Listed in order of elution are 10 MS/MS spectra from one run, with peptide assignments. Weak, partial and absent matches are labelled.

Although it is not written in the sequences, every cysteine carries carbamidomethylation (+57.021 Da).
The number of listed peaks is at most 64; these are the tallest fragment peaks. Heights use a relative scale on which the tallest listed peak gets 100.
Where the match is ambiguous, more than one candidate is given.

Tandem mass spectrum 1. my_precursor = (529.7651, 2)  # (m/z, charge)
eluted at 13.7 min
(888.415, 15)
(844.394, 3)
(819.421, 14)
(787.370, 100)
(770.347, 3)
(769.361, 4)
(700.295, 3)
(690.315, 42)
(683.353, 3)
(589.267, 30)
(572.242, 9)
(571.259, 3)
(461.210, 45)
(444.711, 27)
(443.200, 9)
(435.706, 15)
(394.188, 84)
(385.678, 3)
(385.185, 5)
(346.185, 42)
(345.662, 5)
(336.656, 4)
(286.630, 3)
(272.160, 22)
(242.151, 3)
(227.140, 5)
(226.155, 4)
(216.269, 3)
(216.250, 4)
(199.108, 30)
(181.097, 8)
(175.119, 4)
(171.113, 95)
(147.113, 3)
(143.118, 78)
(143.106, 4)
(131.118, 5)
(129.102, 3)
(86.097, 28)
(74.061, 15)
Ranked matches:
* GITPTQN[+0.9840]GNR (confidence 99%)
Calculated monoisotopic mass: 1057.5152 Da
Mass error: +0.4 ppm
Measured neutral mass: 1057.516 Da
Ion assignments:
(888.415, 15) "y8"
(844.394, 3) "none"
(819.421, 14) "none"
(787.370, 100) "y7"
(770.347, 3) "y7-NH3"
(769.361, 4) "y7-H2O"
(700.295, 3) "none"
(690.315, 42) "y6"
(683.353, 3) "none"
(589.267, 30) "y5"
(572.242, 9) "y5-NH3"
(571.259, 3) "none"
(461.210, 45) "y4"
(444.711, 27) "y8^2"
(443.200, 9) "y4-H2O"
(435.706, 15) "y8-H2O^2"
(394.188, 84) "y7^2"
(385.678, 3) "y7-NH3^2"
(385.185, 5) "y7-H2O^2"
(346.185, 42) "y3"
(345.662, 5) "y6^2"
(336.656, 4) "y6-H2O^2"
(286.630, 3) "none"
(272.160, 22) "b3"
(242.151, 3) "none"
(227.140, 5) "none"
(226.155, 4) "none"
(216.269, 3) "none"
(216.250, 4) "none"
(199.108, 30) "internal TP"
(181.097, 8) "internal TP-H2O"
(175.119, 4) "y1"
(171.113, 95) "b2"
(147.113, 3) "none"
(143.118, 78) "a2"
(143.106, 4) "none"
(131.118, 5) "none"
(129.102, 3) "none"
(86.097, 28) "imm(L/I)"
(74.061, 15) "imm(T)"

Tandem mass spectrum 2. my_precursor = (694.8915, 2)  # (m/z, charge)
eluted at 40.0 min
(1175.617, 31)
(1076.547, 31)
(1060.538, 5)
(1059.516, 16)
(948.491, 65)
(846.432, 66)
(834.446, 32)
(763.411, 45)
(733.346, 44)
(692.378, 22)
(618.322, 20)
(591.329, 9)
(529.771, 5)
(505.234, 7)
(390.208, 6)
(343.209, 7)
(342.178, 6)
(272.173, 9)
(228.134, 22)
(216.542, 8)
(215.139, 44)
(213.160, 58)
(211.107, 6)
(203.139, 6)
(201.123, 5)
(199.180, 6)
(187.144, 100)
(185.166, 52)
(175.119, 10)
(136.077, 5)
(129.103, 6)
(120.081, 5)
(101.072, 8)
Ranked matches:
* LVVQNAATTFAPR isolated at M+1 (confidence 99%)
Calculated monoisotopic mass: 1386.7619 Da
Measured neutral mass: 1387.768 Da (M+1 peak)
Ion assignments:
(1175.617, 31) "y11"
(1076.547, 31) "y10"
(1060.538, 5) "none"
(1059.516, 16) "y10-NH3"
(948.491, 65) "y9"
(846.432, 66) "none"
(834.446, 32) "y8"
(763.411, 45) "y7"
(733.346, 44) "none"
(692.378, 22) "y6"
(618.322, 20) "none"
(591.329, 9) "y5"
(529.771, 5) "y10-H2O^2"
(505.234, 7) "none"
(390.208, 6) "none"
(343.209, 7) "y3"
(342.178, 6) "internal VQN"
(272.173, 9) "y2"
(228.134, 22) "internal VQ"
(216.542, 8) "none"
(215.139, 44) "none"
(213.160, 58) "b2"
(211.107, 6) "none"
(203.139, 6) "none"
(201.123, 5) "none"
(199.180, 6) "none"
(187.144, 100) "none"
(185.166, 52) "a2"
(175.119, 10) "y1"
(136.077, 5) "none"
(129.103, 6) "none"
(120.081, 5) "imm(F)"
(101.072, 8) "imm(Q)"

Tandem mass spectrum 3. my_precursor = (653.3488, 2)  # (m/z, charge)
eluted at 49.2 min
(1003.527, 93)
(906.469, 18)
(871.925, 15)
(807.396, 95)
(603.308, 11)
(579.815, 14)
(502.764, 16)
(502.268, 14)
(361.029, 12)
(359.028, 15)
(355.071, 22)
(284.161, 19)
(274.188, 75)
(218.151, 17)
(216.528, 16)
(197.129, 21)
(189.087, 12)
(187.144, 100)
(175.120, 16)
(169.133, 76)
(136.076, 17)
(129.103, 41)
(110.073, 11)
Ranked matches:
* STIPVGFVDDVR isolated at M+1 (confidence 99%)
Calculated monoisotopic mass: 1303.6772 Da
Measured neutral mass: 1304.683 Da (M+1 peak)
Ion assignments:
(1003.527, 93) "y9"
(906.469, 18) "y8"
(871.925, 15) "none"
(807.396, 95) "y7"
(603.308, 11) "y5"
(579.815, 14) "none"
(502.764, 16) "none"
(502.268, 14) "y9^2"
(361.029, 12) "none"
(359.028, 15) "none"
(355.071, 22) "none"
(284.161, 19) "b3-H2O"
(274.188, 75) "y2"
(218.151, 17) "none"
(216.528, 16) "none"
(197.129, 21) "internal PV"
(189.087, 12) "b2"
(187.144, 100) "none"
(175.120, 16) "y1"
(169.133, 76) "internal PV-CO"
(136.076, 17) "none"
(129.103, 41) "none"
(110.073, 11) "none"

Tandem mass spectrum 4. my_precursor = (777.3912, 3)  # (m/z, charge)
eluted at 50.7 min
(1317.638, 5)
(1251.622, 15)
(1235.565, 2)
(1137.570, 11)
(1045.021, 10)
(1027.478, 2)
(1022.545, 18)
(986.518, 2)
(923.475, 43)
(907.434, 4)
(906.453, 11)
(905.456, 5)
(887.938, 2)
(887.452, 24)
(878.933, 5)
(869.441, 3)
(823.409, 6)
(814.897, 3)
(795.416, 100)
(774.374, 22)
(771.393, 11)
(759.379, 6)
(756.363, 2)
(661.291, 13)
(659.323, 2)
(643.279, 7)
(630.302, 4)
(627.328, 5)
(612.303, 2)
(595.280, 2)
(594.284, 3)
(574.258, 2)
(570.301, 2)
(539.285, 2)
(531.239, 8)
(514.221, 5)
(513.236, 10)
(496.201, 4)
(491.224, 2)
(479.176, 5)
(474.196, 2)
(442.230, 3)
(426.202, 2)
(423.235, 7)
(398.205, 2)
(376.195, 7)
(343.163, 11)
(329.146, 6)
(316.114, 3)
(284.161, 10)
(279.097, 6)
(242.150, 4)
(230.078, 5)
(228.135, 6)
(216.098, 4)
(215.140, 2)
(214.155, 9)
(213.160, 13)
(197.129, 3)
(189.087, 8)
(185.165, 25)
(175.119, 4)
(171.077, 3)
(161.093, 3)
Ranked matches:
* QISN[+0.9840]LQQSISDAEQRGENALK (confidence 40%)
* QISNLQ[+0.9840]QSISDAEQRGENALK (confidence 35%)
Same sequence; the site is what is uncertain.
Measured neutral mass: 2329.152 Da
Ion assignments (top candidate):
(1317.638, 5) "y12"
(1251.622, 15) "none"
(1235.565, 2) "none"
(1137.570, 11) "none"
(1045.021, 10) "y19^2"
(1027.478, 2) "b19-NH3^2"
(1022.545, 18) "none"
(986.518, 2) "none"
(923.475, 43) "none"
(907.434, 4) "none"
(906.453, 11) "none"
(905.456, 5) "none"
(887.938, 2) "none"
(887.452, 24) "y16^2"
(878.933, 5) "b16^2"
(869.441, 3) "none"
(823.409, 6) "y15^2"
(814.897, 3) "y15-NH3^2"
(795.416, 100) "none"
(774.374, 22) "none"
(771.393, 11) "parent-H2O^3"
(759.379, 6) "y14^2"
(756.363, 2) "none"
(661.291, 13) "none"
(659.323, 2) "y12^2"
(643.279, 7) "none"
(630.302, 4) "none"
(627.328, 5) "none"
(612.303, 2) "none"
(595.280, 2) "none"
(594.284, 3) "none"
(574.258, 2) "none"
(570.301, 2) "none"
(539.285, 2) "b5-H2O"
(531.239, 8) "none"
(514.221, 5) "none"
(513.236, 10) "none"
(496.201, 4) "none"
(491.224, 2) "none"
(479.176, 5) "none"
(474.196, 2) "none"
(442.230, 3) "none"
(426.202, 2) "b4-H2O"
(423.235, 7) "none"
(398.205, 2) "none"
(376.195, 7) "none"
(343.163, 11) "none"
(329.146, 6) "none"
(316.114, 3) "none"
(284.161, 10) "none"
(279.097, 6) "none"
(242.150, 4) "b2"
(230.078, 5) "none"
(228.135, 6) "none"
(216.098, 4) "none"
(215.140, 2) "none"
(214.155, 9) "a2"
(213.160, 13) "none"
(197.129, 3) "none"
(189.087, 8) "none"
(185.165, 25) "none"
(175.119, 4) "none"
(171.077, 3) "none"
(161.093, 3) "none"

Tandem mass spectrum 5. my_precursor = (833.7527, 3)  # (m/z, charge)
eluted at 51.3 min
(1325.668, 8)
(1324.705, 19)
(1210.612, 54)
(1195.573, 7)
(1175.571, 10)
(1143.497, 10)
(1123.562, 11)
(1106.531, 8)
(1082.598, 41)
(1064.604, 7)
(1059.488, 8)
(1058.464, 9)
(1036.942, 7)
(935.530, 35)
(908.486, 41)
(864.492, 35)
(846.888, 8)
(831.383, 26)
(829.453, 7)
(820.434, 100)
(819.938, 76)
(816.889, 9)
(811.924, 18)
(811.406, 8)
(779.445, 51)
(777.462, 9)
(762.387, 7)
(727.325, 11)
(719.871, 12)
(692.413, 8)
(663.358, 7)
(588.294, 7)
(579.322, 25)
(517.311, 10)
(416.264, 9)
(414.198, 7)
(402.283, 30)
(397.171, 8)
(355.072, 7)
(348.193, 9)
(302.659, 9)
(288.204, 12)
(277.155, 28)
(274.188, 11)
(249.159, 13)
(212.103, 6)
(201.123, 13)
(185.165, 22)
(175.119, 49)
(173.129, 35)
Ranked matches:
* YLAPNTTPTDTISSQESLYQIR isolated at M+1 (confidence 98%)
Calculated monoisotopic mass: 2497.2336 Da
Measured neutral mass: 2498.236 Da (M+1 peak)
Ion assignments:
(1325.668, 8) "none"
(1324.705, 19) "none"
(1210.612, 54) "y10"
(1195.573, 7) "none"
(1175.571, 10) "b11"
(1143.497, 10) "none"
(1123.562, 11) "none"
(1106.531, 8) "none"
(1082.598, 41) "none"
(1064.604, 7) "none"
(1059.488, 8) "none"
(1058.464, 9) "none"
(1036.942, 7) "none"
(935.530, 35) "none"
(908.486, 41) "y7"
(864.492, 35) "none"
(846.888, 8) "none"
(831.383, 26) "none"
(829.453, 7) "none"
(820.434, 100) "none"
(819.938, 76) "none"
(816.889, 9) "none"
(811.924, 18) "none"
(811.406, 8) "none"
(779.445, 51) "y6"
(777.462, 9) "none"
(762.387, 7) "none"
(727.325, 11) "none"
(719.871, 12) "none"
(692.413, 8) "y5"
(663.358, 7) "none"
(588.294, 7) "none"
(579.322, 25) "y4"
(517.311, 10) "none"
(416.264, 9) "y3"
(414.198, 7) "internal PNTT"
(402.283, 30) "none"
(397.171, 8) "none"
(355.072, 7) "none"
(348.193, 9) "b3"
(302.659, 9) "none"
(288.204, 12) "y2"
(277.155, 28) "b2"
(274.188, 11) "none"
(249.159, 13) "a2"
(212.103, 6) "none"
(201.123, 13) "none"
(185.165, 22) "none"
(175.119, 49) "y1"
(173.129, 35) "none"

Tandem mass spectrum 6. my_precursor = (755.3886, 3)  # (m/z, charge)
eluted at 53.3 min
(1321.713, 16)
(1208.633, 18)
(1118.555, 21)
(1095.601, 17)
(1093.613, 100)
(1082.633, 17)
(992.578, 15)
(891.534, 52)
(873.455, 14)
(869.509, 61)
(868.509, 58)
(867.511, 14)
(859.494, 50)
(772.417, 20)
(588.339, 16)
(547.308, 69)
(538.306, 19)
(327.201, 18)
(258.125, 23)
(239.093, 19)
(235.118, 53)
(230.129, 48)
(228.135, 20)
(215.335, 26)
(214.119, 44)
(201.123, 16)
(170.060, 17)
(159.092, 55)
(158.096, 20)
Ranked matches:
* WAADEAGQILDPHTGIALSAAR isolated at M+1 (confidence 90%)
Calculated monoisotopic mass: 2262.1393 Da
Measured neutral mass: 2263.144 Da (M+1 peak)
Ion assignments:
(1321.713, 16) "y13"
(1208.633, 18) "y12"
(1118.555, 21) "none"
(1095.601, 17) "none"
(1093.613, 100) "y11"
(1082.633, 17) "none"
(992.578, 15) "none"
(891.534, 52) "none"
(873.455, 14) "none"
(869.509, 61) "none"
(868.509, 58) "none"
(867.511, 14) "none"
(859.494, 50) "y9"
(772.417, 20) "none"
(588.339, 16) "y6"
(547.308, 69) "y11^2"
(538.306, 19) "y11-H2O^2"
(327.201, 18) "none"
(258.125, 23) "b2"
(239.093, 19) "none"
(235.118, 53) "internal PH"
(230.129, 48) "a2"
(228.135, 20) "none"
(215.335, 26) "none"
(214.119, 44) "none"
(201.123, 16) "internal LS"
(170.060, 17) "none"
(159.092, 55) "imm(W)"
(158.096, 20) "none"

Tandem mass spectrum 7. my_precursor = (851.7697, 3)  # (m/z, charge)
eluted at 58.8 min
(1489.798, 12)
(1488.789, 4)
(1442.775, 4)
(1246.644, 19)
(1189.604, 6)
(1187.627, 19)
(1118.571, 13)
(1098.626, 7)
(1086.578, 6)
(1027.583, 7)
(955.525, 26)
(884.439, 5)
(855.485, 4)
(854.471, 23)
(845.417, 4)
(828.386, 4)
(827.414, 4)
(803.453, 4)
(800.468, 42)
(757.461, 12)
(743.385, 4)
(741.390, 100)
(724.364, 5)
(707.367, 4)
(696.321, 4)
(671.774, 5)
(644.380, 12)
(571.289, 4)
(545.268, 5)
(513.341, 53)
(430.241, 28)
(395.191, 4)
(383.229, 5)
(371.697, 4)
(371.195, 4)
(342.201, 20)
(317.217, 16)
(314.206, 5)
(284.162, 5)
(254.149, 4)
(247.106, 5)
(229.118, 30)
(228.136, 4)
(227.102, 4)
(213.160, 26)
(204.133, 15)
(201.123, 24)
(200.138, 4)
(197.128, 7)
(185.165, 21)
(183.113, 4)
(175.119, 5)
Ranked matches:
* DILLEDQGPEPVGAYTLPVDTGPR isolated at M+1 (confidence 99%)
Calculated monoisotopic mass: 2551.2806 Da
Measured neutral mass: 2552.287 Da (M+1 peak)
Ion assignments:
(1489.798, 12) "none"
(1488.789, 4) "none"
(1442.775, 4) "y14"
(1246.644, 19) "y12"
(1189.604, 6) "y11"
(1187.627, 19) "none"
(1118.571, 13) "y10"
(1098.626, 7) "none"
(1086.578, 6) "none"
(1027.583, 7) "none"
(955.525, 26) "y9"
(884.439, 5) "b8"
(855.485, 4) "none"
(854.471, 23) "y8"
(845.417, 4) "parent-H2O^3"
(828.386, 4) "none"
(827.414, 4) "b7"
(803.453, 4) "none"
(800.468, 42) "none"
(757.461, 12) "none"
(743.385, 4) "none"
(741.390, 100) "y7"
(724.364, 5) "y7-NH3"
(707.367, 4) "none"
(696.321, 4) "none"
(671.774, 5) "none"
(644.380, 12) "none"
(571.289, 4) "none"
(545.268, 5) "y5"
(513.341, 53) "none"
(430.241, 28) "y4"
(395.191, 4) "none"
(383.229, 5) "none"
(371.697, 4) "y7^2 isotope"
(371.195, 4) "y7^2"
(342.201, 20) "b3"
(317.217, 16) "none"
(314.206, 5) "a3"
(284.162, 5) "none"
(254.149, 4) "internal PVG"
(247.106, 5) "none"
(229.118, 30) "b2"
(228.136, 4) "internal VGA"
(227.102, 4) "internal PE"
(213.160, 26) "none"
(204.133, 15) "none"
(201.123, 24) "a2"
(200.138, 4) "none"
(197.128, 7) "internal PV"
(185.165, 21) "none"
(183.113, 4) "none"
(175.119, 5) "y1"

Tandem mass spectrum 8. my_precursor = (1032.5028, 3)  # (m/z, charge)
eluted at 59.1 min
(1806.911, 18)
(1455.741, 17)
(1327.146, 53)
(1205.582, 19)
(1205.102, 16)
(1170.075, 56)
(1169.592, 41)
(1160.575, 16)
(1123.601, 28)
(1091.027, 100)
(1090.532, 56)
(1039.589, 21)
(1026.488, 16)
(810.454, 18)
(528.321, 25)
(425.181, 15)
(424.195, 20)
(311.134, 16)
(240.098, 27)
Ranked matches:
* QQANPFAGTPFEGFFGQFGGQAGPQPQKR isolated at M+1 (confidence 90%)
Calculated monoisotopic mass: 3093.4846 Da
Measured neutral mass: 3094.487 Da (M+1 peak)
Ion assignments:
(1806.911, 18) "y17"
(1455.741, 17) "y14"
(1327.146, 53) "y25^2"
(1205.582, 19) "none"
(1205.102, 16) "y23^2"
(1170.075, 56) "none"
(1169.592, 41) "y22^2"
(1160.575, 16) "y22-H2O^2"
(1123.601, 28) "y11"
(1091.027, 100) "y20^2 isotope"
(1090.532, 56) "y20^2"
(1039.589, 21) "none"
(1026.488, 16) "parent-NH3^3"
(810.454, 18) "y7"
(528.321, 25) "y4"
(425.181, 15) "b4-NH3"
(424.195, 20) "b4-H2O"
(311.134, 16) "b3-NH3"
(240.098, 27) "b2-NH3"

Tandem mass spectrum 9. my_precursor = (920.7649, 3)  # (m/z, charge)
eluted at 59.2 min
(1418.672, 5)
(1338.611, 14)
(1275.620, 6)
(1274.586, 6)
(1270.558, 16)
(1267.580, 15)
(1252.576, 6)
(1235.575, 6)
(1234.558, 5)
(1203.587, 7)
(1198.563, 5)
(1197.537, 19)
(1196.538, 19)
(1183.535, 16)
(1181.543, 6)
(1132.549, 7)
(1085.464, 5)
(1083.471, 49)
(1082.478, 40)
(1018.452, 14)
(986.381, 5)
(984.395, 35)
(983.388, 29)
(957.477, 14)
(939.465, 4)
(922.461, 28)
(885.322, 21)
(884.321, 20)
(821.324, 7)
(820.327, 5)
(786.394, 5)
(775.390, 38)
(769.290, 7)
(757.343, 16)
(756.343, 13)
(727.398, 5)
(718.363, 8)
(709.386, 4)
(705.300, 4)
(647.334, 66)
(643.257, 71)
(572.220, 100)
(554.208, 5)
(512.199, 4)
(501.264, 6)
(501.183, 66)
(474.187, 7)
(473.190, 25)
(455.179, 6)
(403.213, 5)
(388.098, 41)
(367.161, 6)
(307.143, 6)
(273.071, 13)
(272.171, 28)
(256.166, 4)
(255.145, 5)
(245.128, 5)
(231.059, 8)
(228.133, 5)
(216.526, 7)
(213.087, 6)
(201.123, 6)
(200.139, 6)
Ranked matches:
* VAGTEIGVTEPDATFSTCFGAPFMPR isolated at M+2 (confidence 90%)
Calculated monoisotopic mass: 2757.2778 Da
Measured neutral mass: 2759.273 Da (M+2 peak)
Ion assignments:
(1418.672, 5) "none"
(1338.611, 14) "none"
(1275.620, 6) "none"
(1274.586, 6) "none"
(1270.558, 16) "y11"
(1267.580, 15) "none"
(1252.576, 6) "y11-H2O"
(1235.575, 6) "none"
(1234.558, 5) "none"
(1203.587, 7) "none"
(1198.563, 5) "none"
(1197.537, 19) "none"
(1196.538, 19) "none"
(1183.535, 16) "y10"
(1181.543, 6) "none"
(1132.549, 7) "none"
(1085.464, 5) "none"
(1083.471, 49) "none"
(1082.478, 40) "y9"
(1018.452, 14) "none"
(986.381, 5) "none"
(984.395, 35) "none"
(983.388, 29) "none"
(957.477, 14) "b10"
(939.465, 4) "b10-H2O"
(922.461, 28) "y8"
(885.322, 21) "none"
(884.321, 20) "none"
(821.324, 7) "none"
(820.327, 5) "none"
(786.394, 5) "none"
(775.390, 38) "y7"
(769.290, 7) "none"
(757.343, 16) "none"
(756.343, 13) "none"
(727.398, 5) "b8"
(718.363, 8) "y6"
(709.386, 4) "b8-H2O"
(705.300, 4) "none"
(647.334, 66) "y5"
(643.257, 71) "none"
(572.220, 100) "none"
(554.208, 5) "none"
(512.199, 4) "none"
(501.264, 6) "none"
(501.183, 66) "none"
(474.187, 7) "none"
(473.190, 25) "none"
(455.179, 6) "none"
(403.213, 5) "y3"
(388.098, 41) "none"
(367.161, 6) "none"
(307.143, 6) "none"
(273.071, 13) "none"
(272.171, 28) "y2"
(256.166, 4) "none"
(255.145, 5) "y2-NH3"
(245.128, 5) "none"
(231.059, 8) "none"
(228.133, 5) "b3"
(216.526, 7) "none"
(213.087, 6) "none"
(201.123, 6) "none"
(200.139, 6) "a3"

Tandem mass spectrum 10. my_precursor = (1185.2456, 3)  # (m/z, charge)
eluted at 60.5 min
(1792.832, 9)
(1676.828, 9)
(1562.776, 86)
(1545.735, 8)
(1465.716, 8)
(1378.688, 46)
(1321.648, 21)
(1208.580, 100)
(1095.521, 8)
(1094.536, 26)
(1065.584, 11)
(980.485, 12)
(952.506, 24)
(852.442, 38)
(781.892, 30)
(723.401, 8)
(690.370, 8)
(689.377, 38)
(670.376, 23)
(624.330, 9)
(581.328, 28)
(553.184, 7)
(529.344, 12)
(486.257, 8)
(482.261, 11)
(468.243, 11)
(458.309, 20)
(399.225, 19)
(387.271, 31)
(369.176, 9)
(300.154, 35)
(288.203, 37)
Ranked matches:
* DAIVSLAAQTLINQCYDNPSGINNQYCAAVIR isolated at M+1 (confidence 80%)
* DAIVSLAAQTLINQCYDN[+0.9840]PSGINNQYCAAVIR (confidence 10%)
A deamidated peptide is hard to tell from a heavier isotope of the unmodified one.
Measured neutral mass: 3552.715 Da (M+1 peak)
Ion assignments (top candidate):
(1792.832, 9) "none"
(1676.828, 9) "y15"
(1562.776, 86) "y14"
(1545.735, 8) "y14-NH3"
(1465.716, 8) "y13"
(1378.688, 46) "y12"
(1321.648, 21) "y11"
(1208.580, 100) "y10"
(1095.521, 8) "none"
(1094.536, 26) "y9"
(1065.584, 11) "b11-H2O"
(980.485, 12) "y8"
(952.506, 24) "b10-H2O"
(852.442, 38) "y7"
(781.892, 30) "y14^2"
(723.401, 8) "b8-H2O"
(690.370, 8) "none"
(689.377, 38) "y6"
(670.376, 23) "b7"
(624.330, 9) "none"
(581.328, 28) "b6-H2O"
(553.184, 7) "none"
(529.344, 12) "y5"
(486.257, 8) "b5"
(482.261, 11) "none"
(468.243, 11) "b5-H2O"
(458.309, 20) "y4"
(399.225, 19) "b4"
(387.271, 31) "y3"
(369.176, 9) "none"
(300.154, 35) "b3"
(288.203, 37) "y2"

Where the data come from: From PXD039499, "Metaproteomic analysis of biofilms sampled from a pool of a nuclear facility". Sample conditions: organism: biofilm bacterial community (Sphingomonas, Caulobacter, Acidovorax); material: biofilm scraped from pool wall; setting: storage pool for radioactive materials in a nuclear facility. Cleavage enzyme: trypsin. Analysis was carried out on Q Exactive HF.